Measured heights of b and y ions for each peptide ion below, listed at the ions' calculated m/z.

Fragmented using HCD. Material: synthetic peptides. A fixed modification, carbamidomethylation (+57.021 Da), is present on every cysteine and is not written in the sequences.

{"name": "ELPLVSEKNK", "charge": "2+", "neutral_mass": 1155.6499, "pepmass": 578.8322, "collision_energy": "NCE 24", "ms2": [[147.113, 8, "y1"], [243.134, 77, "b2"], [261.156, 11, "y2"], [340.187, 12, "b3"], [352.701, 2, "y6^2"], [389.251, 11, "y3"], [409.243, 2, "y7^2"], [448.758, 28, "b8^2"], [453.271, 13, "b4"], [457.769, 999, "y8^2"], [514.311, 31, "y9^2"], [518.293, 10, "y4"], [552.339, 18, "b5"], [605.325, 88, "y5"], [639.371, 2, "b6"], [704.394, 67, "y6"], [768.414, 6, "b7"], [817.478, 28, "y7"], [896.509, 7, "b8"], [914.531, 230, "y8"], [1010.552, 6, "b9"]]}

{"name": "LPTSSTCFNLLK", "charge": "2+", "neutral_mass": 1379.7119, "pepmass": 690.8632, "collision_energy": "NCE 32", "ms2": [[147.113, 368, "y1"], [211.144, 488, "b2"], [260.197, 316, "y2"], [312.192, 146, "b3"], [373.281, 118, "y3"], [397.715, 9, "y6^2"], [399.224, 54, "b4"], [448.239, 16, "y7^2"], [486.256, 25, "b5"], [487.324, 148, "y4"], [491.755, 15, "y8^2"], [585.795, 16, "y10^2"], [587.304, 23, "b6"], [634.321, 999, "y11^2"], [747.334, 46, "b7"], [794.423, 197, "y6"], [894.403, 41, "b8"], [895.471, 218, "y7"], [982.503, 322, "y8"], [1008.445, 158, "b9"], [1069.535, 704, "y9"], [1121.530, 63, "b10"], [1170.582, 710, "y10"], [1234.614, 11, "b11"], [1267.635, 136, "y11"]]}

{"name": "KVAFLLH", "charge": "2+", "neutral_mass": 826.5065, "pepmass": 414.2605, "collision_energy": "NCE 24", "ms2": [[156.077, 982, "y1"], [228.171, 131, "b2"], [269.161, 201, "y2"], [299.208, 34, "b3"], [350.213, 10, "y6^2"], [382.245, 82, "y3"], [446.276, 40, "b4"], [529.313, 141, "y4"], [559.360, 78, "b5"], [600.350, 999, "y5"], [672.444, 307, "b6"], [699.419, 619, "y6"]]}

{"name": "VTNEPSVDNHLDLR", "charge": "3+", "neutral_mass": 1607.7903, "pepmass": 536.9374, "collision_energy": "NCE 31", "ms2": [[175.119, 37, "y1"], [201.123, 130, "b2"], [288.203, 476, "y2"], [315.166, 36, "b3"], [327.190, 11, "y5^2"], [384.212, 34, "y6^2"], [403.230, 51, "y3"], [441.725, 38, "y7^2"], [444.209, 33, "b4"], [491.259, 52, "y8^2"], [516.314, 55, "y4"], [534.775, 121, "y9^2"], [583.302, 999, "y10^2"], [647.823, 45, "y11^2"], [653.373, 50, "y5"], [704.844, 109, "y12^2"], [755.368, 104, "y13^2"], [767.416, 73, "y6"], [882.443, 134, "y7"], [981.511, 42, "y8"], [1068.543, 64, "y9"], [1165.596, 178, "y10"], [1294.639, 6, "y11"]]}